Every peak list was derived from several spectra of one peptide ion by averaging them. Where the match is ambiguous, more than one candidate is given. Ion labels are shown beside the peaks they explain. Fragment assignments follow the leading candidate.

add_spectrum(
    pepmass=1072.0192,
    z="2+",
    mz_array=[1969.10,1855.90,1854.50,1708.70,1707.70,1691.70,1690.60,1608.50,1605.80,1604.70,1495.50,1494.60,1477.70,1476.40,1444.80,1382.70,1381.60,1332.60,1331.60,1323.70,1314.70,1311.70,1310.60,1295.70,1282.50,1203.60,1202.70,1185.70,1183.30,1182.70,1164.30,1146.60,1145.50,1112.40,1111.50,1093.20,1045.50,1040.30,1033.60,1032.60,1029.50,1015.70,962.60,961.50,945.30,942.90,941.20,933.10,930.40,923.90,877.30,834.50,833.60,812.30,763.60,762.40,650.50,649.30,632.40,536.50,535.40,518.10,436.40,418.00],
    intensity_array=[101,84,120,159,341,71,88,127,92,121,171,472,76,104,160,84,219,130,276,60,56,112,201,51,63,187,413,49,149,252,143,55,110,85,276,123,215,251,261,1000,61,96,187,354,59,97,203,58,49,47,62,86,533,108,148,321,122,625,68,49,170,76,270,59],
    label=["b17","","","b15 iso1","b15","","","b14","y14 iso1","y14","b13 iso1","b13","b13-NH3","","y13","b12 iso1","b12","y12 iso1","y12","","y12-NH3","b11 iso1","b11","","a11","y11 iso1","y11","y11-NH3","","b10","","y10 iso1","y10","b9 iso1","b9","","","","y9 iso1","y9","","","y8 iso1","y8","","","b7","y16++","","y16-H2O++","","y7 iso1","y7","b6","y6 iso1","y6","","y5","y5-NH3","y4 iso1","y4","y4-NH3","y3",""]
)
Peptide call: YDM[Oxidation]LC[Carbamidomethyl]LEGIAQALNVFNR
Conf.: 99%
Mods: oxidation on M3 and carbamidomethylation on C5
Elemental formula: C93H147N25O29S2
Explained intensity: 81%
Backbone bonds with an ion: 14 of 17
Species: Schizosaccharomyces pombe
Order not fixed by the main ion series: Y1-D2, M3-L4, F16-N17

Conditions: Source organism: Schizosaccharomyces pombe. Fragmentation technique: CID. Low-resolution MS/MS; allow 0.5 m/z on fragment masses.